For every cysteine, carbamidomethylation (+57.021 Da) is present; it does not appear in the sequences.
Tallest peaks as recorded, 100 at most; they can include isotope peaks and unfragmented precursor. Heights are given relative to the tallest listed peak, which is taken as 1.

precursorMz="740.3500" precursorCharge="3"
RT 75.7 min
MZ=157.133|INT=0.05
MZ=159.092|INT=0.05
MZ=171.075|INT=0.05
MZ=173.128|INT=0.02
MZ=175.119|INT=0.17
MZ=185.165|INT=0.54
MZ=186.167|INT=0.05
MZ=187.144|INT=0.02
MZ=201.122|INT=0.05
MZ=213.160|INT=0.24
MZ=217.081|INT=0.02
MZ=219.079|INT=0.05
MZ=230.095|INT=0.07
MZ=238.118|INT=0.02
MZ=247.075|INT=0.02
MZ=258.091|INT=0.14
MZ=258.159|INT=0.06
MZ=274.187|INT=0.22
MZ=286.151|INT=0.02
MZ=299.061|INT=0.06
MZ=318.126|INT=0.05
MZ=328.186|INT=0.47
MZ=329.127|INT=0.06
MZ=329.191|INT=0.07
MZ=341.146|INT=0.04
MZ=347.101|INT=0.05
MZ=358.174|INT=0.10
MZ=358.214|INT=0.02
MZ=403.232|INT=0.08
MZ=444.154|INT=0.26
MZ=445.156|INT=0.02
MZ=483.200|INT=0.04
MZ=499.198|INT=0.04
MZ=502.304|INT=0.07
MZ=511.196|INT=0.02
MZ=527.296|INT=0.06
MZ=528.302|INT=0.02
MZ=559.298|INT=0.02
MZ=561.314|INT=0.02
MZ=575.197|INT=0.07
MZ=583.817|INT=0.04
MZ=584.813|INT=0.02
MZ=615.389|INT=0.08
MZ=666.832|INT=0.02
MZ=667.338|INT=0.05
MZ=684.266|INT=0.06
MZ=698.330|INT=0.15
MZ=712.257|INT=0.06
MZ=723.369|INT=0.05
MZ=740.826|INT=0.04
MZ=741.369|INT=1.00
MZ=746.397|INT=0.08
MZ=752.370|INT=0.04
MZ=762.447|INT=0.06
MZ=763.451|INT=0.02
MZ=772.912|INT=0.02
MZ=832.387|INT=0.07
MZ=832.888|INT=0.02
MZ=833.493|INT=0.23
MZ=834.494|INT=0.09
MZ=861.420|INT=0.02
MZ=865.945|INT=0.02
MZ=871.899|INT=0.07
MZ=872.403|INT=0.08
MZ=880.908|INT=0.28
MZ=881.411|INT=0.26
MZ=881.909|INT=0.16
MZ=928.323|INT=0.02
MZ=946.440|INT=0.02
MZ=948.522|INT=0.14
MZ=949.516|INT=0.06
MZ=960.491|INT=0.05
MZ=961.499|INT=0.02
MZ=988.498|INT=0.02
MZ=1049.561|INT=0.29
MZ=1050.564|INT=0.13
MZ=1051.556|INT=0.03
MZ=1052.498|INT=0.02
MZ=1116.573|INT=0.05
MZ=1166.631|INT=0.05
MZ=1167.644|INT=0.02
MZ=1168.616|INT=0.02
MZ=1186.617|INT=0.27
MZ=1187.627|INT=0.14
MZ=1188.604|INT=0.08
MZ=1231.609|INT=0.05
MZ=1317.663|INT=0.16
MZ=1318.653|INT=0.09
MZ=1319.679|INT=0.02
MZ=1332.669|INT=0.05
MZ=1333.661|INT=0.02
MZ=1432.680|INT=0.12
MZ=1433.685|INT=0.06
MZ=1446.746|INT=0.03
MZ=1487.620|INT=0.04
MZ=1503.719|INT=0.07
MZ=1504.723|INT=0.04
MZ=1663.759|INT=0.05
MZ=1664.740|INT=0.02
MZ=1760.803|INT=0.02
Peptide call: IVDMPCADMHTDAFLVEVR
Assignment confidence: confident
Modifications: only the fixed ones; Calculated mass: 2218.0221 Da; Mass error: +2.7 ppm; Share of listed intensity explained: 64%; Cleavages seen: 17 of 18; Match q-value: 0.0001; Protein: Cytosol aminopeptidase domain-containing protein (DPMN_170265, A0A9D4DXI0); Protein positions: 180-198; Organism: Dreissena polymorpha; Residues whose order the peaks leave open: I1-V2
Ion assignments: 175.119 [y1], 274.187 [y2], 403.232 [y3], 502.304 [y4], 615.389 [y5], 762.447 [y6], 833.493 [y7], 948.522 [y8], 1049.561 [y9], 1186.617 [y10], 1317.663 [y11], 1432.680 [y12], 1503.719 [y13], 752.370 [y13^2], 1663.759 [y14], 832.387 [y14^2], 1760.803 [y15], 880.908 [y15^2], 946.440 [y16^2], 213.160 [b2], 328.186 [b3], 1168.616 [y10-H2O], 871.899 [y15-H2O^2], 872.403 [y15-NH3^2], 185.165 [a2], 217.081 [internal-TD], 219.079 [internal-DM-CO], 230.095 [internal-PC-CO], 247.075 [internal-DM], 258.091 [internal-PC], 329.127 [internal-PCA], 347.101 [internal-CAD], 444.154 [internal-PCAD], 575.197 [internal-PCADM], 712.257 [internal-PCADMH], 186.167 [a2 iso1], 329.191 [b3 iso1], 445.156 [internal-PCAD iso1], 763.451 [y6 iso1], 832.888 [y14^2 iso1], 834.494 [y7 iso1], 881.411 [y15^2 iso1], 881.909 [y15^2 iso2], 1050.564 [y9 iso1], 1187.627 [y10 iso1], 1433.685 [y12 iso1], 1504.723 [y13 iso1]

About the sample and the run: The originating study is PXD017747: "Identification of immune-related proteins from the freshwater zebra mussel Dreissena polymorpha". Derived from Dreissena polymorpha. Proteins were cut into peptides with trypsin. Analysis was carried out on Q Exactive HF.